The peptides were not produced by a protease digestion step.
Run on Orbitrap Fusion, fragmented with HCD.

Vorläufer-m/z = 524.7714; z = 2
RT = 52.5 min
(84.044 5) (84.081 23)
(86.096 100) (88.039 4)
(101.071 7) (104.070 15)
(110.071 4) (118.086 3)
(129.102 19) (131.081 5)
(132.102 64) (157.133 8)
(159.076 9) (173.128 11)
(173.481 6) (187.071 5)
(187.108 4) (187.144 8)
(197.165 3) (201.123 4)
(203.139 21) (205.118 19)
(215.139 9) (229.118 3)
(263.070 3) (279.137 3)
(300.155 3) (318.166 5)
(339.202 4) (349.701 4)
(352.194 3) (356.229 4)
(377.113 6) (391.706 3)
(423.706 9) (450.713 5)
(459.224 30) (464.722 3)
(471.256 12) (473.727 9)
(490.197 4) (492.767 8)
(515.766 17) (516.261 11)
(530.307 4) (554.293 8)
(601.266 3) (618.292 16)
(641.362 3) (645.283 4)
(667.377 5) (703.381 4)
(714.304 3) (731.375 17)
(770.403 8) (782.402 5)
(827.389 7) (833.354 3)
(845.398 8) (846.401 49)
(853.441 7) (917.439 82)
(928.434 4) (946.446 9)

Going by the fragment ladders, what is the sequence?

In neutral form, the 2+ precursor at m/z 524.7714 has a mass of 1047.528 Da.

y series, read from the C-terminus, starting from water plus a proton (19.018):
y1 132.102: +113.084 = L/I
y2 203.139: +71.037 = A
y3 318.166: +115.027 = D
From the final y ion to the whole peptide (MH+): 730.37 = an unread stretch

The b series is read from the N-terminus and starts from a proton (1.007):
b ion 356.229: +355.222 = an unread stretch
b ion 471.256: +115.027 = D
b ion 618.292: +147.036 = M(+15.99)
b ion 731.375: +113.083 = L/I
b ion 846.401: +115.026 = D
b ion 917.439: +71.038 = A
From the last b ion to the whole peptide (MH+, less water): 113.09 = L/I

Sequence with mass gaps: [355.222 Da]DM(+15.99)LDAL. Read L as L or I.

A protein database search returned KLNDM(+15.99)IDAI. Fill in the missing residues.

355.222 = KLN (calculated 355.222)
The whole peptide comes to 1047.527 Da, against 1047.528 measured.

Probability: 99%
Assigned peaks:
m/z 132.102: y1
m/z 203.139: y2
m/z 318.166: y3
m/z 356.229: b3
m/z 471.256: b4
m/z 618.292: b5
m/z 731.375: b6
m/z 846.401: b7
m/z 423.706: b7^2
m/z 917.439: b8
m/z 459.224: b8^2
m/z 300.155: y3-18
m/z 339.202: b3-17
m/z 554.293: b5-64
m/z 601.266: b5-17
m/z 667.377: b6-64
m/z 782.402: b7-64
m/z 853.441: b8-64
m/z 450.713: b8-17^2
m/z 703.381: a6
m/z 515.766: precursor-18^2
m/z 516.261: precursor-17^2
m/z 159.076: internal-DA-28
m/z 187.071: internal-DA
m/z 201.123: internal-ID-28
m/z 229.118: internal-ID
m/z 263.070: internal-DM(+15.99)
m/z 377.113: internal-NDM(+15.99)
m/z 490.197: internal-LNDM(+15.99)
m/z 84.081: imm K-17
m/z 86.096: imm L/I
m/z 88.039: imm D